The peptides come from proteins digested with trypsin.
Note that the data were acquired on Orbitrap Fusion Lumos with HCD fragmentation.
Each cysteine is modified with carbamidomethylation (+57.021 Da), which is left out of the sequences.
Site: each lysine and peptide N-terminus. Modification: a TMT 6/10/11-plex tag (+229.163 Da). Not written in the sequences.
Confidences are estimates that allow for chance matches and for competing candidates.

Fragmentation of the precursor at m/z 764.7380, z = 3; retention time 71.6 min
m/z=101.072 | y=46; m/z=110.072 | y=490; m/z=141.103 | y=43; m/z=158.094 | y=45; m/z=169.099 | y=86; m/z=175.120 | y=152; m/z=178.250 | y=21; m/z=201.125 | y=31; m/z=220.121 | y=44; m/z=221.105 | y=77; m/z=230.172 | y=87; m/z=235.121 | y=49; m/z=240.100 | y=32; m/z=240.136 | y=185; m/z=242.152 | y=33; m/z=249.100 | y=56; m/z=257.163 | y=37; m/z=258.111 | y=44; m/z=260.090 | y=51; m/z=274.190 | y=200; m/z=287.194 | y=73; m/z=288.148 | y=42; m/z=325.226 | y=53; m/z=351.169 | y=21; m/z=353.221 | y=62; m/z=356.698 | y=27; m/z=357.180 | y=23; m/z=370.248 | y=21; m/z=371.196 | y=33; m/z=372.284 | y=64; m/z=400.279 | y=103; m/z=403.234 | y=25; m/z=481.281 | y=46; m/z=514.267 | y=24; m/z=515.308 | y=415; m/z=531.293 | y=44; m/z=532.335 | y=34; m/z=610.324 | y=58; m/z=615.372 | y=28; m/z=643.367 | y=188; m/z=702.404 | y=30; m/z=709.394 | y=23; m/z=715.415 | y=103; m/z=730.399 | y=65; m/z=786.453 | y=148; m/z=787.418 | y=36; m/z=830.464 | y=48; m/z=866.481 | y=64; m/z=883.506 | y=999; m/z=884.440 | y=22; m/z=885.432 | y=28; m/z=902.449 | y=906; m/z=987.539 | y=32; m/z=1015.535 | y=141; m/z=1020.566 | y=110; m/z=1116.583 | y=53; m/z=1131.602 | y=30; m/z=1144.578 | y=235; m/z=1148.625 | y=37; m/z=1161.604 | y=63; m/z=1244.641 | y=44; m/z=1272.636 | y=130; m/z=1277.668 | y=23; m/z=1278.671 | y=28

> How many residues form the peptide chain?
The peptide has 19 residues.

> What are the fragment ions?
[(175.120, "y1"), (274.190, "y2"), (403.234, "y3"), (531.293, "y4"), (715.415, "y6"), (786.453, "y7"), (883.506, "y8"), (1020.566, "y9"), (1148.625, "y10"), (1277.668, "y11"), (287.194, "b1"), (400.279, "b2"), (515.308, "b3"), (643.367, "b4"), (730.399, "b5"), (787.418, "b6"), (902.449, "b7"), (1015.535, "b8"), (1144.578, "b9"), (1272.636, "b10"), (158.094, "y1-NH3"), (257.163, "y2-NH3"), (514.267, "y4-NH3"), (866.481, "y8-NH3"), (1131.602, "y10-NH3"), (884.440, "b7-H2O"), (372.284, "a2"), (615.372, "a4"), (702.404, "a5"), (987.539, "a8"), (1116.583, "a9"), (1244.641, "a10"), (141.103, "int PA-CO"), (169.099, "int PA"), (235.121, "int HP"), (240.100, "int EQ-H2O"), (240.136, "int PAA"), (242.152, "int LQ"), (258.111, "int EQ"), (260.090, "int SGD"), (353.221, "int PAAL"), (357.180, "int IDQ"), (371.196, "int IEQ"), (481.281, "int PAALQ"), (610.324, "int PAALQE"), (101.072, "imm(Q)"), (110.072, "imm(H)"), (230.172, "whole tag"), (1278.671, "y11 isotope")]

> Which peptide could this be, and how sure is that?
GIDQSGDIEQHPAALQEVR, very high, 99%

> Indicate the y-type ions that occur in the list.
y1, y2, y3, y4, y6, y7, y8, y9, y10 and y11.

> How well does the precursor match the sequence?
m/z (calc) = 764.7309; error = +9.3 ppm.

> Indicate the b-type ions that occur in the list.
b1, b2, b3, b4, b5, b6, b7, b8, b9 and b10.